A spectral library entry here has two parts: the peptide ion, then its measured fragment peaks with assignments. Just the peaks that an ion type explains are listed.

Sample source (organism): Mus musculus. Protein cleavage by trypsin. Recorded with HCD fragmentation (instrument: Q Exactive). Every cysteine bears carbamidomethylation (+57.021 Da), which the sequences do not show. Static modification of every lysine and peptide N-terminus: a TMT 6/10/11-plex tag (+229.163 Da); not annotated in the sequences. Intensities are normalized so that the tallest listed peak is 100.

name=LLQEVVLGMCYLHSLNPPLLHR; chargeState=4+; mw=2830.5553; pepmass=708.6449
Mass|Abundance (%)|Annotation
101.071|9|immonium Q
102.055|15|immonium E
104.053|10|immonium M
110.071|82|immonium H
133.043|12|immonium C(cam)
136.076|17|immonium Y
175.119|35|y1
230.170|44|tag ion
315.259|10|a1
343.254|23|b1
349.099|12|int GMC
456.337|35|b2
584.396|30|b3
635.398|16|y5
685.444|13|a4
713.438|100|b4
732.450|52|y6
812.506|54|b5
846.492|17|y7
911.576|23|b6
959.578|14|y8
1046.608|29|y9
1183.668|22|y10
//
Est. probability: 99%

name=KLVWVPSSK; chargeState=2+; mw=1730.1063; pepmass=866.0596
Mass|Abundance (%)|Annotation
230.170|83|tag ion
376.275|20|y1
463.307|12|y2
493.332|8|b4(2+)
542.866|6|b5(2+)
559.432|9|a1
587.427|38|b1
647.391|100|y4
672.516|8|a2
700.511|29|b2
746.459|16|y5
771.585|7|a3
799.579|37|b3
857.052|7|p-H2O(2+)
932.538|15|y6
957.663|13|a4
985.658|47|b4
1031.600|12|y7
1056.730|8|a5
1084.725|45|b5
1144.691|9|y8
//
Est. probability: 99%

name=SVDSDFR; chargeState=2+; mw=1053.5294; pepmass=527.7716
Mass|Abundance (%)|Annotation
112.087|4|immonium R-NH3
120.081|24|immonium F
157.108|2|y1-H2O
158.092|11|y1-NH3
175.119|29|y1
230.170|18|tag ion
289.207|3|a1
305.160|12|y2-NH3
317.202|11|b1
322.187|100|y2
388.275|3|a2
416.270|6|b2
524.245|9|y4
531.296|21|b3
600.315|2|b4-H2O
618.328|6|b4
715.344|3|b5-H2O
733.355|42|b5
//
Est. probability: 99%